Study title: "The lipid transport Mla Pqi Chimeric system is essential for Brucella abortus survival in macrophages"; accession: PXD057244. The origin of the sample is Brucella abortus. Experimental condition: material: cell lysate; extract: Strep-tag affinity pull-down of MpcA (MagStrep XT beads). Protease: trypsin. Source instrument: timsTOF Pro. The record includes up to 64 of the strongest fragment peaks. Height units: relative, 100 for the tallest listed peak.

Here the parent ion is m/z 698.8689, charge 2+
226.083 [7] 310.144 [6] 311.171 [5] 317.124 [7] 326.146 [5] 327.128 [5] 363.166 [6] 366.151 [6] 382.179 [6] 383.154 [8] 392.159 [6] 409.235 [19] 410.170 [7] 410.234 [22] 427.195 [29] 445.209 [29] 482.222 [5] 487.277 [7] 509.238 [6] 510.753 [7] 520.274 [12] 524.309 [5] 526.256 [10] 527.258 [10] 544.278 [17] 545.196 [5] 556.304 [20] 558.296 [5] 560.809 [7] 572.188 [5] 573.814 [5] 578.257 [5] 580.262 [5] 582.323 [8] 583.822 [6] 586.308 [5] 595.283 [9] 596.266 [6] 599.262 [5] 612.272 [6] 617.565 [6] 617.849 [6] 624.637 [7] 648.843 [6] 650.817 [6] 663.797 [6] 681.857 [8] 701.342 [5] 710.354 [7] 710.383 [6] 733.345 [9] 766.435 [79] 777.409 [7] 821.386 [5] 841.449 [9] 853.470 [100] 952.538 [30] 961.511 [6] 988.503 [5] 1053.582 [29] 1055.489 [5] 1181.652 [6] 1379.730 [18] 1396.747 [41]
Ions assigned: 326.146 b3-H2O, 327.128 b3-NH3, 409.235 y3, 427.195 b4-H2O, 445.209 b4, 526.256 b5-H2O, 527.258 b5-NH3, 544.278 b5, 556.304 y4, 582.323 y10-H2O++, 710.354 b7-H2O, 766.435 y6, 841.449 b8, 853.470 y7, 952.538 y8, 988.503 b9, 1053.582 y9, 1181.652 y10, 1396.747 p
Putative peptide: TNQTVSPLFPHR
Certainty: confident, 99%
PTMs: none; Molecular formula: C62H97N19O18; Theoretical neutral mass: 1395.7259 Da; Intensity explained: 60%; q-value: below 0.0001; Source protein: Aspartate carbamoyltransferase catalytic subunit (pyrB, Q577Z8); Residues: 2-13; Observed mass: 1395.723 Da